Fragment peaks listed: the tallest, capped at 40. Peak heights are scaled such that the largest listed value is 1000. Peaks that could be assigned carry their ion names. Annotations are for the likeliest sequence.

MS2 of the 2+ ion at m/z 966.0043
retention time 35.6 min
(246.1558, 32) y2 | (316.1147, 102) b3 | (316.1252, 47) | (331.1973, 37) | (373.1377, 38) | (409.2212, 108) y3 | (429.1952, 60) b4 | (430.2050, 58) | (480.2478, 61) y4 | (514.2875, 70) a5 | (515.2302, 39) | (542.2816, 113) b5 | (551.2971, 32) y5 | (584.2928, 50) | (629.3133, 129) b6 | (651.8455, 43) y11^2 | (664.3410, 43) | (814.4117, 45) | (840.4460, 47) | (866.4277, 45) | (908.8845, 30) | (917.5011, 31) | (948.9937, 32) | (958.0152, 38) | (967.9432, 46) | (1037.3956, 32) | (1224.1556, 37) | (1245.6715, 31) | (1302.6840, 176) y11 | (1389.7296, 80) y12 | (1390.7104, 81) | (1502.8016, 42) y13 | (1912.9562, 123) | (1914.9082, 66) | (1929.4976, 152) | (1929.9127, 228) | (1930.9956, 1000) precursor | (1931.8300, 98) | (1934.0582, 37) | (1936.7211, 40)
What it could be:
1. GEELLSPLNLE[+57.0215]QAAYAR [65%]
Measured neutral mass: 1929.994 Da

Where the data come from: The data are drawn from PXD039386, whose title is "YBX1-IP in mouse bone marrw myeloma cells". Taxon: Mus musculus. The proteins had been digested by trypsin. Acquired on Q Exactive HF with CID.